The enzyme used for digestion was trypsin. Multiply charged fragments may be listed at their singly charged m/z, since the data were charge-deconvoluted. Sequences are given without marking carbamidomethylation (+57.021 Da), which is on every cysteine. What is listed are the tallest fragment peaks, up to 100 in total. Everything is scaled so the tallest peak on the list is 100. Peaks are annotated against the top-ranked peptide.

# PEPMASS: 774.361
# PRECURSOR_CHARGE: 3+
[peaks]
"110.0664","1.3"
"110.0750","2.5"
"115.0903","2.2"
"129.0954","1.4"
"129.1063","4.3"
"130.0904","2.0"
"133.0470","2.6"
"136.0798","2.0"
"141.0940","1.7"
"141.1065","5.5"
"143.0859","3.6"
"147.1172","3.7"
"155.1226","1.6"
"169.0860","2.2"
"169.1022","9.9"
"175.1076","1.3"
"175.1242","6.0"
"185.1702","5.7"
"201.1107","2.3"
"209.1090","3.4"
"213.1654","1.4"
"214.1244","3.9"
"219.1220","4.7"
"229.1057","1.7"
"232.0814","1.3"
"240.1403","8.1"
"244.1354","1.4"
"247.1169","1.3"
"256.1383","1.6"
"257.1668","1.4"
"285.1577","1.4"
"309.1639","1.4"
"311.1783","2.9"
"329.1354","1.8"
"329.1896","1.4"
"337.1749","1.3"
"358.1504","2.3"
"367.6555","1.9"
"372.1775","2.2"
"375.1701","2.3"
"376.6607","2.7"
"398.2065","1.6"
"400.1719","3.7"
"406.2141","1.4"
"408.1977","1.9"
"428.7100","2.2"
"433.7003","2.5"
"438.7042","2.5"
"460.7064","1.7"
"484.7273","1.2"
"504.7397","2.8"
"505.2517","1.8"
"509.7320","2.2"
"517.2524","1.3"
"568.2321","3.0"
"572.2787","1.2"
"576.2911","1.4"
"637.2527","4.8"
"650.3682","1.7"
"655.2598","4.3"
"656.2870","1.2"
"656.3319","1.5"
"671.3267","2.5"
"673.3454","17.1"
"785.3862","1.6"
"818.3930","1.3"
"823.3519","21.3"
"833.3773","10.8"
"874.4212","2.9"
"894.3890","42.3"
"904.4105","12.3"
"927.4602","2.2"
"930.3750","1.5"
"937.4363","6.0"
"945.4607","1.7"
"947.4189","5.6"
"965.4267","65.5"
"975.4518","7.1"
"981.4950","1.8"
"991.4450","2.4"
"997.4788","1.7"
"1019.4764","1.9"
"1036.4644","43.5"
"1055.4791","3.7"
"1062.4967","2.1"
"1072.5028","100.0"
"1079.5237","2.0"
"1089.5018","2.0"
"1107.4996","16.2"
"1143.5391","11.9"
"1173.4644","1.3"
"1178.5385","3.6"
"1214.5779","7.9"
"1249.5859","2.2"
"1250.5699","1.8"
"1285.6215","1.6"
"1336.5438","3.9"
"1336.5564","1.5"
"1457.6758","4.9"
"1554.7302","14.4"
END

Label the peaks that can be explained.
m/z 505.2517: y4
m/z 576.2911: y5
m/z 673.3454: y6
m/z 337.1749: y6^2
m/z 833.3773: y7
m/z 904.4105: y8
m/z 975.4518: y9
m/z 1072.5028: y10
m/z 1143.5391: y11
m/z 572.2787: y11^2
m/z 1214.5779: y12
m/z 1285.6215: y13
m/z 785.3862: y17^2
m/z 169.0860: b4^2
m/z 408.1977: b5
m/z 568.2321: b6
m/z 655.2598: b7
m/z 376.6607: b8^2
m/z 823.3519: b9
m/z 894.3890: b10
m/z 965.4267: b11
m/z 1036.4644: b12
m/z 1107.4996: b13
m/z 1178.5385: b14
m/z 1249.5859: b15
m/z 1055.4791: y10-17
m/z 1019.4764: y22-18^2
m/z 637.2527: b7-18
m/z 367.6555: b8-18^2
m/z 947.4189: b11-18
m/z 509.7320: b12-18^2
m/z 937.4363: a11
m/z 285.1577: internal AAAA

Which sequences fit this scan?
AHGAACSPAAAAAAAPAACPACGLR [near certain, 99%]

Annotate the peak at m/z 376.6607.
m/z 376.6607 is assigned as b8^2, that is, the first 8 residues (AHGAACSP), charge 2+.

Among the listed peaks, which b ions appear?
b4, b5, b6, b7, b8, b9, b10, b11, b12, b13, b14 and b15.

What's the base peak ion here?
The ion y10 accounts for m/z 1072.5028: the last 10 residues (PAACPACGLR), charge 1+.